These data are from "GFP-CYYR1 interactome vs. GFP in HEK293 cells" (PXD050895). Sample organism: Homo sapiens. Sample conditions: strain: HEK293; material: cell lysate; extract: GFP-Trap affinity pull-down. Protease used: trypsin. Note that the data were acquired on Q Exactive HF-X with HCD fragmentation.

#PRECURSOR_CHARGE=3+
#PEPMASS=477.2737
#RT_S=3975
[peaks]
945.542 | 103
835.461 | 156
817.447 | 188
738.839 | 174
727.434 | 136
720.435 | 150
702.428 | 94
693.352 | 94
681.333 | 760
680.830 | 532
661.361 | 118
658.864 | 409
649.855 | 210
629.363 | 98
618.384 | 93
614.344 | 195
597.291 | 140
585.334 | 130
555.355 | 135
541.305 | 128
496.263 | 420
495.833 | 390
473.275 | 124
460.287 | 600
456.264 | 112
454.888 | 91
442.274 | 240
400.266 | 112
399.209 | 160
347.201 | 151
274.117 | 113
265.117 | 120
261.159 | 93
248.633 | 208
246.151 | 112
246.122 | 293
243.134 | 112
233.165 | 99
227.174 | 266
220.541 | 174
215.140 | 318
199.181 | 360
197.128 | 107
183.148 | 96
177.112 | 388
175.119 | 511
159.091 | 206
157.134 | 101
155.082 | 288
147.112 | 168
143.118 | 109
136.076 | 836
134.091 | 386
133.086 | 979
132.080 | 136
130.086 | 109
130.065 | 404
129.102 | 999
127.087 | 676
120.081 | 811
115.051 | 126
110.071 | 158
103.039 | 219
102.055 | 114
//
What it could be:
1. IEEIKD(-h2o)FLLTAR 75%
2. IEE(-h2o)IKDFLLTAR 5%
The peaks do not settle the modification site.
Precursor neutral mass: 1428.799 Da
Fragment matches, taking the likeliest candidate: {"immonium E": 102.06, "immonium F": 120.08, "y1": 175.12, "a2": 215.14, "b2": 243.13, "y2": 246.15, "y3": 347.20, "y4-H2O": 442.27, "y4": 460.29, "y8++": 473.28, "y5-H2O": 555.36, "y10-H2O++": 585.33, "y11-H2O++": 649.86, "y11++": 658.86, "b6-NH3": 693.35, "y6-H2O": 702.43, "y6": 720.44, "y7": 817.45, "y8": 945.54}